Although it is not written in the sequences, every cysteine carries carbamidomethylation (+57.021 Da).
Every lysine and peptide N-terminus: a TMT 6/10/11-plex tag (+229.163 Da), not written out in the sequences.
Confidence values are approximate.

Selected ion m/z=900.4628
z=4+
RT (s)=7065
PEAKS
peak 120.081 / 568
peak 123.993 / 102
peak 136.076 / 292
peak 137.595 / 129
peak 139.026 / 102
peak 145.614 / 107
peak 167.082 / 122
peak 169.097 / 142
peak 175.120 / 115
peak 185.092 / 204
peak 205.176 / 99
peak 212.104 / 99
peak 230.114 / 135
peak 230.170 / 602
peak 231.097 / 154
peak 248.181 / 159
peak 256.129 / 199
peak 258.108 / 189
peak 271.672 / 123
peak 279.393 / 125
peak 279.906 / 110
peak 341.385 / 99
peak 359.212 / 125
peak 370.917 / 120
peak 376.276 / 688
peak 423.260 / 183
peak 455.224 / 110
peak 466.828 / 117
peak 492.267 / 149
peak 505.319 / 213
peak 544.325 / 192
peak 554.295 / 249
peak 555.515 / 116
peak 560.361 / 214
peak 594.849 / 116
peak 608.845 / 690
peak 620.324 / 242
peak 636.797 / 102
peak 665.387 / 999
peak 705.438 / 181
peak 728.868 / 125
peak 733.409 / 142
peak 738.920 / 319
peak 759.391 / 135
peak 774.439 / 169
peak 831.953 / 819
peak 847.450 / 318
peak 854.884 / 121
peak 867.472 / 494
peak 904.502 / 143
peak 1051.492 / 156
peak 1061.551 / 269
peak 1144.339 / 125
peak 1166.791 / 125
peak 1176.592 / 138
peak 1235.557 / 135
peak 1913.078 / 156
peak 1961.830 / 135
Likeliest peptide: KEELEELFADAPSLGAEAGDTDM(ox)SIEK [fairly high]
Molecular formula: C147[13C]12H255N32[15N]3O56S | Calculated mass: 3597.8216 Da | Matched intensity: 56% | Protein: Spectrin beta chain, erythrocytic (Sptb, P15508) | Observed mass: 3597.822 Da | Order not shown by the fragments: K1-E3, L4-E5, P12-M23, S24-I25
Fragment ions:
665.387	b7++
831.953	b10++
608.845	b6++
376.276	y1
230.170	whole tag
120.081	imm F
867.472	b11++
738.920	b8++
505.319	y2
185.092	int PS
256.129	int APS
544.325	b5++
258.108	int ADA
423.260	b3++
705.438	y4
774.439	b9++
169.097	int AP
1176.592	y9-CH4SO
167.082	int PS-H2O

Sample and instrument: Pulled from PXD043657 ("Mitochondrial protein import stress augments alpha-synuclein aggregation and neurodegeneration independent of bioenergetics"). Organism of origin: Mus musculus. Digestion protease: trypsin. Instrument | Orbitrap Fusion Lumos.